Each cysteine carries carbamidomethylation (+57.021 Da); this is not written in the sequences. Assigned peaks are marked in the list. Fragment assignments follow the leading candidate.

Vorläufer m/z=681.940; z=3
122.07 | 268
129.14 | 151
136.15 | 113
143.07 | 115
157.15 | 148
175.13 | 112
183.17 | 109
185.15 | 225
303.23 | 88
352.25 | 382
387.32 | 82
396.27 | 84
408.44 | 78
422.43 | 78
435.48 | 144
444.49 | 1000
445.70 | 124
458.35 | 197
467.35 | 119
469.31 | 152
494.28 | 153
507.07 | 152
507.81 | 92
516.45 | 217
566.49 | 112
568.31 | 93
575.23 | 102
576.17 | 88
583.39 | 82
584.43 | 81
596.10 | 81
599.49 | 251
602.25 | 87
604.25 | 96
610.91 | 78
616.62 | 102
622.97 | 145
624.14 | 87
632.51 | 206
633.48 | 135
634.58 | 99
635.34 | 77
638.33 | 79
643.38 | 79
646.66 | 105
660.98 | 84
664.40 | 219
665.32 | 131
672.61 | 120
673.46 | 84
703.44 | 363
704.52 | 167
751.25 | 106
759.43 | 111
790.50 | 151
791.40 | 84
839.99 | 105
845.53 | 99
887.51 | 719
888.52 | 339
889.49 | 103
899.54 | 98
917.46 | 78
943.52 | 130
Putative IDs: no reliable match

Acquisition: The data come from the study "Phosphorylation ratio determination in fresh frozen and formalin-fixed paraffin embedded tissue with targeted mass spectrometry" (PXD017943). The sample is from Homo sapiens. Tissue sections lysed in Rapigest (FFPE after xylene/ethanol deparaffinisation, 90°C), reduced, alkylated, trypsin digested, spiked with SIL peptides, C18 desalted and Fe-NTA enriched on AssayMAP Bravo; PRM on Orbitrap Fusion Lumos. Sample conditions: material: formalin-fixed paraffin-embedded brain tissue; clinical group: normal brain. Instrument of acquisition: Orbitrap Fusion Lumos. Fragment masses are of low resolution, good to about 0.5 m/z.